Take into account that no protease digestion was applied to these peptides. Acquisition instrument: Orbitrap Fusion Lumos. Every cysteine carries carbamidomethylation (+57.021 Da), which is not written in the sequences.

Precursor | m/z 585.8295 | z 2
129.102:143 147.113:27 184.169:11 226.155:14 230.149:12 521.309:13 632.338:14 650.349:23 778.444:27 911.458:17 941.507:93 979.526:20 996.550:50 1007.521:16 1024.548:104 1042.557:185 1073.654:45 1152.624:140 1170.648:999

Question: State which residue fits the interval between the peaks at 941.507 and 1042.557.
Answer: The gap amounts to 101.050; the matching residue is threonine (T) at residue mass 101.048.

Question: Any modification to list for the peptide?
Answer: No modifications to list.

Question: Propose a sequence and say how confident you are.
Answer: KTYKENFLK (0.99)

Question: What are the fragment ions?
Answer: 129.10 = y1-H2O; 147.11 = y1; 230.15 = b2; 521.31 = b4; 632.34 = b5-H2O; 650.35 = b5; 778.44 = y6; 911.46 = b7; 941.51 = y7; 996.55 = a8; 1007.52 = b8-NH3; 1024.55 = b8; 1042.56 = y8; 1170.65 = prec

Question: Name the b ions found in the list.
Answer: b2, b4, b5, b7 and b8.